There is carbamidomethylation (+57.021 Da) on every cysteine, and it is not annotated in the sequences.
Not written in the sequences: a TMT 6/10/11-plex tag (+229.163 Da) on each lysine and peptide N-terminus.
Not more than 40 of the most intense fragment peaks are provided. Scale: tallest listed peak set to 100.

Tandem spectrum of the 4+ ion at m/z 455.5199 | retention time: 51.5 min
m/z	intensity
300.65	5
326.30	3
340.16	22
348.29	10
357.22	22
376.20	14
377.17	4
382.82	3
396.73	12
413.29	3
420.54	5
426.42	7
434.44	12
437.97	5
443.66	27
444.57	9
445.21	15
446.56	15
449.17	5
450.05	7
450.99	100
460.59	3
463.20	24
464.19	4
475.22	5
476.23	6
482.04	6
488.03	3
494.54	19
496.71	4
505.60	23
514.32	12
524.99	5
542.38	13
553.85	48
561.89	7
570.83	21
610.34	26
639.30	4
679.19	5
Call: ALQHLQGELHSK (prob. 99%)
Modifications: only the fixed ones; Monoisotopic mass: 1818.0518 Da; Precursor mass error: -0.7 ppm; Matched intensity: 63%; Backbone bonds with an ion: 7 of 11; From protein: Myomegalin (Pde4dip, Q80YT7); Protein positions: 403-414; Species: Mus musculus
Peak labels:
300.65	5	unassigned
326.30	3	unassigned
340.16	22	b4^2
348.29	10	unassigned
357.22	22	y4^2
376.20	14	y1
377.17	4	y1 iso1
382.82	3	unassigned
396.73	12	b5^2
413.29	3	unassigned
420.54	5	unassigned
426.42	7	unassigned
434.44	12	unassigned
437.97	5	unassigned
443.66	27	unassigned
444.57	9	unassigned
445.21	15	y2-18
446.56	15	unassigned
449.17	5	unassigned
450.05	7	unassigned
450.99	100	precursor-18^4
460.59	3	unassigned
463.20	24	y2
464.19	4	y2 iso1
475.22	5	unassigned
476.23	6	unassigned
482.04	6	unassigned
488.03	3	unassigned
494.54	19	unassigned
496.71	4	unassigned
505.60	23	unassigned
514.32	12	y7^2 or a3
524.99	5	unassigned
542.38	13	b3
553.85	48	b8^2
561.89	7	unassigned
570.83	21	y8^2
610.34	26	b9^2
639.30	4	y9^2
679.19	5	unassigned

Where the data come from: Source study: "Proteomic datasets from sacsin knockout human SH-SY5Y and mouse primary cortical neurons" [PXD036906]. The sample was prepared from Mus musculus. Cleaved with trypsin. The technique used to fragment the peptides was CID. Expect fragment mass errors of up to 0.5 m/z.